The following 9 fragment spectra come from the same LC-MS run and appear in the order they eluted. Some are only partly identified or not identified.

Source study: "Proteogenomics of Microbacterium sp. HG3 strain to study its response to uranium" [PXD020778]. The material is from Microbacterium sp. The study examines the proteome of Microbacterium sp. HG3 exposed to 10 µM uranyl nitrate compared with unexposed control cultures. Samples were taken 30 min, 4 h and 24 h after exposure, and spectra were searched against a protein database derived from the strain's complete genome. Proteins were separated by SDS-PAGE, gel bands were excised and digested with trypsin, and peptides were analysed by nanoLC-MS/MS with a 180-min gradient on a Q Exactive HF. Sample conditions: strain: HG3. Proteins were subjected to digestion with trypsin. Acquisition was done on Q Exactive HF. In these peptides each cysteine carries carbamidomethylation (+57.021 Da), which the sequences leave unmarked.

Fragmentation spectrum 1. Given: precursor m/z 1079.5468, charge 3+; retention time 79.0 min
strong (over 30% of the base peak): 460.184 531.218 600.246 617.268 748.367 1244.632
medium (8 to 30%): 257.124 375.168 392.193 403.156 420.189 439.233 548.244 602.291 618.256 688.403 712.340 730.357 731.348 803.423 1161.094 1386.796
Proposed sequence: QAGYGASLPAPPVPDTAEQTIPRDDELASLR as its M+1 isotope
Posterior probability: 0.60
Fragment matches: 257.124 -> b3, 392.193 -> a4, 403.156 -> b4-NH3, 420.189 -> b4, 460.184 -> b5-NH3, 531.218 -> b6-NH3, 548.244 -> b6, 617.268 -> b7-H2O, 618.256 -> b7-NH3, 688.403 -> y6, 730.357 -> b8-H2O, 748.367 -> b8, 803.423 -> y7, 1244.632 -> y23^2

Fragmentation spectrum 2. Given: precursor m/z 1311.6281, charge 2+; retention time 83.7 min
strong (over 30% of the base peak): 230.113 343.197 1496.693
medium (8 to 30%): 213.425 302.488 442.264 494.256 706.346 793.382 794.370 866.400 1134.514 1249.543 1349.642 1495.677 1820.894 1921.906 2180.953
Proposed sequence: TQLVSGDTGPAVFVDFGHSPDAFEK as its M+1 isotope
Posterior probability: 0.90
Monoisotopic mass: 2620.2445 Da
Matched intensity: 78%
Fragment matches: 230.113 -> b2, 343.197 -> b3, 442.264 -> b4, 494.256 -> y4, 706.346 -> y6, 793.382 -> y7, 1134.514 -> y10, 1249.543 -> y11, 1495.677 -> y13, 1496.693 -> y13 13C

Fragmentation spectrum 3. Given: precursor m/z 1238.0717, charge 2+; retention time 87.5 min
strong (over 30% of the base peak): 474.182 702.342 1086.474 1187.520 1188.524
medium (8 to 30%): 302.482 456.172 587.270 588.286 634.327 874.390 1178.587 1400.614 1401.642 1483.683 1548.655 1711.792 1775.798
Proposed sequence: DTEGALLNLM[Oxidation]N[Deamidated]VTPDGDYQTYK
Posterior probability: 0.50
Could also be: DTEGALLN[Deamidated]LM[Oxidation]NVTPDGDYQTYK (0.20); DTEGALLNLM[Oxidation]NVTPDGDYQTYK as its M+1 isotope (0.10)
Fragment matches (first sequence): 456.172 -> b5-H2O, 474.182 -> b5, 587.270 -> b6, 702.342 -> y5, 874.390 -> y7, 1086.474 -> y9, 1187.520 -> y10, 1188.524 -> y10 13C, 1401.642 -> y12, 1548.655 -> y13, 1711.792 -> y15-CH4SO, 1775.798 -> y15

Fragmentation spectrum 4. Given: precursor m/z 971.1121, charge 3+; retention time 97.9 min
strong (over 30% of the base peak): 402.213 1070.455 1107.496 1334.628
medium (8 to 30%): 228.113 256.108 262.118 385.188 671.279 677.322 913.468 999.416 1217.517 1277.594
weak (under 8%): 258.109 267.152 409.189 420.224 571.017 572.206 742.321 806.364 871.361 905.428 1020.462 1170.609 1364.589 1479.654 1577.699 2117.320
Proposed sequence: GDFDHVAEQAFFNVGGISDVEEQW[Oxidation]AK
Posterior probability: 0.75
Fragment matches: 258.109 -> EQ internal, 262.118 -> FN internal, 402.213 -> y3-H2O, 409.189 -> FFN internal, 420.224 -> y3, 572.206 -> b5, 671.279 -> b6, 677.322 -> y5, 742.321 -> b7, 806.364 -> y6, 871.361 -> b8, 905.428 -> y7, 999.416 -> b9, 1020.462 -> y8, 1070.455 -> b10, 1107.496 -> y9, 1217.517 -> b11, 1277.594 -> y11, 1334.628 -> y12, 1364.589 -> b12, 1577.699 -> b14

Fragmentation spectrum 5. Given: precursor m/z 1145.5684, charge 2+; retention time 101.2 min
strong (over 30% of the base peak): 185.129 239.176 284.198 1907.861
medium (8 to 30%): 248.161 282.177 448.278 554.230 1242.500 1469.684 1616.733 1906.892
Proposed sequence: LAVVPGHFDWDDVGDFASLTK as its M+1 isotope
Posterior probability: 0.90
Monoisotopic mass: 2288.1113 Da
Matched intensity: 54%
Fragment matches: 185.129 -> b2, 248.161 -> y2, 284.198 -> b3, 448.278 -> y4

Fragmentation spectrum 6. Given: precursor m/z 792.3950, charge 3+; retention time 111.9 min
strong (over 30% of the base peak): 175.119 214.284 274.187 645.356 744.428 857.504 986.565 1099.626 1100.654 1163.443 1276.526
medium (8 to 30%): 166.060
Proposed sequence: NKSDMVDDEEILELVELEVR
Posterior probability: 0.90
Monoisotopic mass: 2374.1574 Da
Matched intensity: 85%
Fragment matches: 175.119 -> y1, 274.187 -> y2, 645.356 -> y5, 744.428 -> y6, 857.504 -> y7, 986.565 -> y8, 1099.626 -> y9, 1163.443 -> b10, 1276.526 -> b11

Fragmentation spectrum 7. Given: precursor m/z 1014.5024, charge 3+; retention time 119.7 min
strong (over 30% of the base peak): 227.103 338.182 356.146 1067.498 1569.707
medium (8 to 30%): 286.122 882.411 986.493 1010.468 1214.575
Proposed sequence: ATM[Oxidation]LAAGEAGLIGLSVPEEFGGAGMLQDYR as its M+1 isotope
Posterior probability: 0.60
Fragment matches: 227.103 -> PE internal, 338.182 -> y2, 356.146 -> PEE internal, 882.411 -> y7, 1010.468 -> y9, 1067.498 -> y10, 1214.575 -> y11, 1569.707 -> y14

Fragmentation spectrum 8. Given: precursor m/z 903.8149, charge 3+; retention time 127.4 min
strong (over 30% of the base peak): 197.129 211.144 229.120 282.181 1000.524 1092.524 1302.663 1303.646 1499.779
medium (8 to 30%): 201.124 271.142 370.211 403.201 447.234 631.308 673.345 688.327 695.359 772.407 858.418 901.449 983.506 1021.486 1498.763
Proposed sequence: VEVGM[Oxidation]VGVNVPIPVPIAYYTFGGWK as its M+1 isotope
Posterior probability: 0.99
Monoisotopic mass: 2707.4084 Da
Matched intensity: 83%
Fragment matches: 197.129 -> VP internal, 201.124 -> a2, 211.144 -> PI internal, 229.120 -> b2, 271.142 -> GVN internal, 282.181 -> PIA internal, 370.211 -> VGVN internal, 403.201 -> VGM[Oxidation]V internal, 447.234 -> y4, 631.308 -> b6, 688.327 -> b7, 695.359 -> y6, 858.418 -> y7, 901.449 -> b9, 983.506 -> b10-NH3, 1000.524 -> b10, 1021.486 -> y8, 1092.524 -> y9, 1302.663 -> y11, 1498.763 -> y13, 1499.779 -> y13 13C

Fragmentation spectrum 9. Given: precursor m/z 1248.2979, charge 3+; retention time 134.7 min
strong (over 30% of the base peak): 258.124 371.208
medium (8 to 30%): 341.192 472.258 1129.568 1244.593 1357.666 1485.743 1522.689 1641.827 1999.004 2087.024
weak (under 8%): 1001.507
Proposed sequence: AWLTPGSPLEADAFTVSPFLGVGALDGAFALAEEHGK as its M+1 isotope
Posterior probability: 0.90
Monoisotopic mass: 3740.8726 Da
Matched intensity: 90%
Fragment matches: 258.124 -> b2, 341.192 -> y3, 371.208 -> b3, 472.258 -> b4, 1001.507 -> y9, 1129.568 -> y11, 1244.593 -> y12, 1357.666 -> y13, 1485.743 -> y15, 1641.827 -> y17